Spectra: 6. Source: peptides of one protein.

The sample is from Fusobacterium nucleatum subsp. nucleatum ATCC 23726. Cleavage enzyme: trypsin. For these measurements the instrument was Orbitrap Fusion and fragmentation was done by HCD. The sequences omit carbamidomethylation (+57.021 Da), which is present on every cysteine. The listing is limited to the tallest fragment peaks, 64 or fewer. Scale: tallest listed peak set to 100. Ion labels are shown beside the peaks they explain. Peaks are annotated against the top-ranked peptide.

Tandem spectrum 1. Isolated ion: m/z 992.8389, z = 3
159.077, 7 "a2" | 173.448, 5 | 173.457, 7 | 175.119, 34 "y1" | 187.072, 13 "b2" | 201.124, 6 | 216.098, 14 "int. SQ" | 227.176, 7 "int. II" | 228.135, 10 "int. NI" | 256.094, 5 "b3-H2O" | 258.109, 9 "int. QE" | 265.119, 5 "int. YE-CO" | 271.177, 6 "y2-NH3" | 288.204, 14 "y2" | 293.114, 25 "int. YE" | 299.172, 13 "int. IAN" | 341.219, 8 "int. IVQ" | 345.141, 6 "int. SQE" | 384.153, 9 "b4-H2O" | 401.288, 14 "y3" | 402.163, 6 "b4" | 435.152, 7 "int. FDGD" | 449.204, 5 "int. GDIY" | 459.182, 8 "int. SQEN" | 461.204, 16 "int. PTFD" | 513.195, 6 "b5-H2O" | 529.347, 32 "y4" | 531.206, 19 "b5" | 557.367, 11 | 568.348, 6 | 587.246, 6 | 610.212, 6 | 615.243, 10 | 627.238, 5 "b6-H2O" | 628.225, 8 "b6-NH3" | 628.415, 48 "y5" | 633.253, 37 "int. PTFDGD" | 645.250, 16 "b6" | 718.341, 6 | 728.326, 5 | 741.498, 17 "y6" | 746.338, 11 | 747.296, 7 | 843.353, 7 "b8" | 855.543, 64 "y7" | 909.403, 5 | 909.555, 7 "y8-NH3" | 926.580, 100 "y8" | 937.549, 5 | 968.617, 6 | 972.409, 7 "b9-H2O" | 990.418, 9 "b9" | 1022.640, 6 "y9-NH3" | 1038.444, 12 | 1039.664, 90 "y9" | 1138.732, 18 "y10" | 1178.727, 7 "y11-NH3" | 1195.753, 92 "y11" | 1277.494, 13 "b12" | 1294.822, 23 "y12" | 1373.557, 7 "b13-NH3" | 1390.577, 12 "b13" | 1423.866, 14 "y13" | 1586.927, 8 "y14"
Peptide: DASQENPTFDGDIYEVGVIANIVQIIR (confident)

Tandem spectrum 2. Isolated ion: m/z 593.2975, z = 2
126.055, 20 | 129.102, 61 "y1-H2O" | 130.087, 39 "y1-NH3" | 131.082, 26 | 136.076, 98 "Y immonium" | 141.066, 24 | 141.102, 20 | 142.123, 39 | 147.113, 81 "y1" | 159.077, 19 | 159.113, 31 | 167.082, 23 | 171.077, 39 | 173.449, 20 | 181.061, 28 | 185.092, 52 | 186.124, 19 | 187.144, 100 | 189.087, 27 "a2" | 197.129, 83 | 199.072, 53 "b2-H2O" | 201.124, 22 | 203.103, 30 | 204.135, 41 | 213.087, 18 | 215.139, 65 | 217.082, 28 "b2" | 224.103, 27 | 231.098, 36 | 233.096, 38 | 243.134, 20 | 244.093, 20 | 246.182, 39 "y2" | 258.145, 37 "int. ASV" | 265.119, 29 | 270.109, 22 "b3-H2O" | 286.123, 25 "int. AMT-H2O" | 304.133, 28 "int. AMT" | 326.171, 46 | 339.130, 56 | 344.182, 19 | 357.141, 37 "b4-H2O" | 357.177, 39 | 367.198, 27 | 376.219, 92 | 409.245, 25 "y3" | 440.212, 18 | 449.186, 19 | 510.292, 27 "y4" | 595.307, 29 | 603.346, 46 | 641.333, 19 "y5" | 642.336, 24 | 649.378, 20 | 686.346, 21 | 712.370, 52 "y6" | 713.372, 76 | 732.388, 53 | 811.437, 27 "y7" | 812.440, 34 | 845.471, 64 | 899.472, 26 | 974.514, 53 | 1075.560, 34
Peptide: ESASVAMTYVK (confident)

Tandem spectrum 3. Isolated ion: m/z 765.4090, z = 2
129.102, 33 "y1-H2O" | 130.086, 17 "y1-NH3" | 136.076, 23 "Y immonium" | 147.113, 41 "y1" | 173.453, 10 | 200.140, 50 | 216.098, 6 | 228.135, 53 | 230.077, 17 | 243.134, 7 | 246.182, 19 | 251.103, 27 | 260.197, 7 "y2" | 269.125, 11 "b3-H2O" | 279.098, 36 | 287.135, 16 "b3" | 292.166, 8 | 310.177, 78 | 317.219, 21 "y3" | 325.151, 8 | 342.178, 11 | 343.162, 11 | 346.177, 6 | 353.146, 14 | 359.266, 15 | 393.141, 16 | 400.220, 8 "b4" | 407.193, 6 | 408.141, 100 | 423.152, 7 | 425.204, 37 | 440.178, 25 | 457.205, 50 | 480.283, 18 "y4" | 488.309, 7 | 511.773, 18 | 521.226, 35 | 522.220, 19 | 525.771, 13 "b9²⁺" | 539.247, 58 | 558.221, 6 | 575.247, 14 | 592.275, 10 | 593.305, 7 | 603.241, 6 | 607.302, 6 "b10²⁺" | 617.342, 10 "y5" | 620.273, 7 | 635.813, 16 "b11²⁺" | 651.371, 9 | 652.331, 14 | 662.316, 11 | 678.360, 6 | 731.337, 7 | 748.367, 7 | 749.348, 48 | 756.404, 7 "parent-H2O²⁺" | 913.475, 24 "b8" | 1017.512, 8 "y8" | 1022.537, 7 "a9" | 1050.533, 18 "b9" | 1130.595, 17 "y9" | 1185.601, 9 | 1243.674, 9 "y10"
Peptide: ASQILERDHYGLK (confident)

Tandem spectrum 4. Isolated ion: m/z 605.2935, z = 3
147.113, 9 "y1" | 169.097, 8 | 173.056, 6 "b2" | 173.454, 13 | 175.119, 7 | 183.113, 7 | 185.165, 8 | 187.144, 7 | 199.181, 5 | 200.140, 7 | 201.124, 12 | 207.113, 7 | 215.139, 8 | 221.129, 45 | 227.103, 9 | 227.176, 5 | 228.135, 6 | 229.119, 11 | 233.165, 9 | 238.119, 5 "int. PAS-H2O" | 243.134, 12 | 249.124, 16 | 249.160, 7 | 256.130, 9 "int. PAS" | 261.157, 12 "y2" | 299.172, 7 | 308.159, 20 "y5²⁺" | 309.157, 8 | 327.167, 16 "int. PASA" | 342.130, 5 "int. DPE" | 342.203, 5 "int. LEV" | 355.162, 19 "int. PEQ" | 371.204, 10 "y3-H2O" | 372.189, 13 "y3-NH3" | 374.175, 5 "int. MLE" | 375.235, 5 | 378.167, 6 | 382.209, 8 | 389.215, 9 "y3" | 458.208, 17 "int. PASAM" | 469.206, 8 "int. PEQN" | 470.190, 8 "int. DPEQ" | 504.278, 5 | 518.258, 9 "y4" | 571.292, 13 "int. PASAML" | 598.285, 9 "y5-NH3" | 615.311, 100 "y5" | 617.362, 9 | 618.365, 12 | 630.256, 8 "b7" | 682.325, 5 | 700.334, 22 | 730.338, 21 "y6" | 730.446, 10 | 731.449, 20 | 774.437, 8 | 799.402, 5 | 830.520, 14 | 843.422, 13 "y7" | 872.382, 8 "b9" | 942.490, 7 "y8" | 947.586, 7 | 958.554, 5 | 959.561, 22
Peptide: GDPASAMLEVLDPEQNK (confident)

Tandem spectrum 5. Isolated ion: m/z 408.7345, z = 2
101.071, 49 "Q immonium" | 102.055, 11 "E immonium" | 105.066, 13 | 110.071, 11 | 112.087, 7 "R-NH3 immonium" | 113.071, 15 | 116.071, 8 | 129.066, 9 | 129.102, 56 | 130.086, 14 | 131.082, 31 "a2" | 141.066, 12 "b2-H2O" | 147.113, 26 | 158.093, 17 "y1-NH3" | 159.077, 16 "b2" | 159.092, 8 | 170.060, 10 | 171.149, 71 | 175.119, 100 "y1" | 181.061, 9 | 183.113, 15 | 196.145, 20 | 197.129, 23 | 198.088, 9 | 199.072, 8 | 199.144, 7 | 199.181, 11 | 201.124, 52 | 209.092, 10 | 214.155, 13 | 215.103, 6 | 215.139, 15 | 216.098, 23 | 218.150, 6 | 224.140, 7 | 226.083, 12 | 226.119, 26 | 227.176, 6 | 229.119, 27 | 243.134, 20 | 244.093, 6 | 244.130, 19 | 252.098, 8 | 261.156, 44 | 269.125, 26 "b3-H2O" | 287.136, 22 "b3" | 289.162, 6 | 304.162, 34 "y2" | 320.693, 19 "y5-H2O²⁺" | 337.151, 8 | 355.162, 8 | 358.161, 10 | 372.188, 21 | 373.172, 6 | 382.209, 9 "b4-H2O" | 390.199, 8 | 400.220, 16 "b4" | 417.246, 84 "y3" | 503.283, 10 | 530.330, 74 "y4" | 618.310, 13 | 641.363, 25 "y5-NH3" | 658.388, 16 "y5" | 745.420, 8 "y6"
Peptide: ASQILER (confident)

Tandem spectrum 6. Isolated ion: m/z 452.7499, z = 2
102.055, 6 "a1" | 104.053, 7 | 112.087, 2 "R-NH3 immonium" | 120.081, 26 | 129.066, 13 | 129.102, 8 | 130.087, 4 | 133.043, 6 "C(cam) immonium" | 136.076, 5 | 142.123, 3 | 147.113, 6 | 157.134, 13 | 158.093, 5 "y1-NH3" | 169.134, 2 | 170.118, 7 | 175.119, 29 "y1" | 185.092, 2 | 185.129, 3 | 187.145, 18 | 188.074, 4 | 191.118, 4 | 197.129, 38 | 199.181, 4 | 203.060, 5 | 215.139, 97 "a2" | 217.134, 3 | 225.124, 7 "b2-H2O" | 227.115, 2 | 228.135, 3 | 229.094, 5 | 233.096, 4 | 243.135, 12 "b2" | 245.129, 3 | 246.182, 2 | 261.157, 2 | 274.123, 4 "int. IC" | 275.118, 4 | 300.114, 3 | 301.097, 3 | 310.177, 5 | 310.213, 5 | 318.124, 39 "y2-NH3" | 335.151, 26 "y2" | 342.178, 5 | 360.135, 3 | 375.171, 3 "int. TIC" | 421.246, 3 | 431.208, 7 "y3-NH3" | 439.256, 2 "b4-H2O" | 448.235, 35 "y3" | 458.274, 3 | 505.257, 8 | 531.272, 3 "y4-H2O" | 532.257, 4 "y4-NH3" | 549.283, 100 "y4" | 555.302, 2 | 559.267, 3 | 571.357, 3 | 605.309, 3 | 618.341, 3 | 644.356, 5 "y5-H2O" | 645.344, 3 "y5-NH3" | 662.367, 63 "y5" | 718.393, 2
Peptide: EIITICR (confident)

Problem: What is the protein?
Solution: Lon protease (lon, Q8RHK0).

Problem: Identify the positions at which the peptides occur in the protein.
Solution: DASQENPTFDGDIYEVGVIANIVQIIR (50-76), ASQILER (309-315), ASQILERDHYGLK (309-321), GDPASAMLEVLDPEQNK (427-443), EIITICR (541-547), ESASVAMTYVK (630-640).

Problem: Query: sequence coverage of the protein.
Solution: Coverage: 75 of 768 residues, 10%.